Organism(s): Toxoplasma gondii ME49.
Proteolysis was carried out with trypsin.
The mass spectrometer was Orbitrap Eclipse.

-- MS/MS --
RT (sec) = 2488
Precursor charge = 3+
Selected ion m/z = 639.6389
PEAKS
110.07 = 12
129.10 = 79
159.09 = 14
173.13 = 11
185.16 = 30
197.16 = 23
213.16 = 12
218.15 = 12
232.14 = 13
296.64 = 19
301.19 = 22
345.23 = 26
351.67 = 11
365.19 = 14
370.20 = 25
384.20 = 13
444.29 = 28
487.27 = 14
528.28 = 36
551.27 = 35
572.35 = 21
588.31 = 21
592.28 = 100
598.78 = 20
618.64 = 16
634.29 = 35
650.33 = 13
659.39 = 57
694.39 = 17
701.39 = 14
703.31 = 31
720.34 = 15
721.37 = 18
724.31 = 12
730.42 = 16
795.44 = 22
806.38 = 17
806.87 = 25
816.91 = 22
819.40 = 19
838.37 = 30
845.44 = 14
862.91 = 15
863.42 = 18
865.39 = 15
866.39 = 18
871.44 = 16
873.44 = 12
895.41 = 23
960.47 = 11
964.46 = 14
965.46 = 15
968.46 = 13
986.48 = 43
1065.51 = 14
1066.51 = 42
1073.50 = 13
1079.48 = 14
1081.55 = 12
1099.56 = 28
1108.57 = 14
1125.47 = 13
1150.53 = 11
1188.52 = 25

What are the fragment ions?
218.15 is y2 +AK, 365.19 is y3 +M(+15.99), 551.27 is y4 +W, 650.33 is y5 +V, 721.37 is y6 +A, 964.46 is y8 +DQ, 1079.48 is y9 +D, 1150.53 is y10 +A, 724.31 is y12²⁺ +C(+57.02)H, 838.37 is y14²⁺ +LD, 384.20 is b6²⁺, 598.78 is b10²⁺, 634.29 is b11²⁺ +A, 129.10 is y1-H2O, 301.19 is y3-CH4SO, 487.27 is y4-CH4SO, 110.07 is imm H, 159.09 is imm W, 965.46 is y8 M+1

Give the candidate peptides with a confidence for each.
KILDC(+57.02)HADDQAVWM(+15.99)AK, probability 99%

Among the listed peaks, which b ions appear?
b6, b10 and b11.